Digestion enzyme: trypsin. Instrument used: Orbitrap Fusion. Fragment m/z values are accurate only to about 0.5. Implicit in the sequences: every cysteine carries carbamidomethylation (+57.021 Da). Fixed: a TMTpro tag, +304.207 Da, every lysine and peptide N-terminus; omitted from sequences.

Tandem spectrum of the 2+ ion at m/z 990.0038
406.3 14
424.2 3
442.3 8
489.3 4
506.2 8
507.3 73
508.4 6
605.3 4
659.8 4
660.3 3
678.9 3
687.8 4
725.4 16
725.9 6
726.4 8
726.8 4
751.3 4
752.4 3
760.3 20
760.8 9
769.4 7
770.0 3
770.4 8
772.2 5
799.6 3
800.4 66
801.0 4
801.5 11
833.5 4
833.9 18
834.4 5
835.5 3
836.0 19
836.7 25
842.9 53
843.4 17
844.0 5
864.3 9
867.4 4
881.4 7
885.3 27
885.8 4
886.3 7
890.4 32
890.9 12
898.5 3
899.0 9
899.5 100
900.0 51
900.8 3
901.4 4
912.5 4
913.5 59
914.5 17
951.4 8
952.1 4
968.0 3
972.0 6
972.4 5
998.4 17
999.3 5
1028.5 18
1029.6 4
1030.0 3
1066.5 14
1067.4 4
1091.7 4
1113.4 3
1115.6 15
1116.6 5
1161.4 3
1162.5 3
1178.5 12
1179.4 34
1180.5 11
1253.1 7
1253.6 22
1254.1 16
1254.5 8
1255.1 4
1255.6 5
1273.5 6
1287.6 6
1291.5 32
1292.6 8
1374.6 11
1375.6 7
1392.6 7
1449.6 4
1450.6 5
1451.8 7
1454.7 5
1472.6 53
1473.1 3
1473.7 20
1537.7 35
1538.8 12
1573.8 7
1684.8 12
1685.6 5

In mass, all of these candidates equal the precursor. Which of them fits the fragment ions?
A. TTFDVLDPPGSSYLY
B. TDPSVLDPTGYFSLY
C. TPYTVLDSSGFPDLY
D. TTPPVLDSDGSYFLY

D.

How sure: 99%
Fragment annotation: 507.3 = b2, 800.4 = b5, 913.5 = b6, 1472.6 = y13, 1537.7 = b12, 1179.4 = y10, 1028.5 = b7, 914.5 = b6 isotope, 1115.6 = b8, 406.3 = b1, 1066.5 = y9, 1538.8 = b12 isotope, 1684.8 = b13, 1180.5 = y10 isotope, 1374.6 = b11, 864.3 = y7, 951.4 = y8, 442.3 = y3, 1573.8 = y14, 1287.6 = b10, 508.4 = b2 isotope, 1454.7 = y13-H2O, 1116.6 = b8 isotope, 1685.6 = b13 isotope, 605.3 = y4, 489.3 = b2-H2O, 1067.4 = y9 isotope, 1029.6 = b7 isotope, 1161.4 = y10-H2O, 424.2 = y3-H2O, 1162.5 = y10-H2O isotope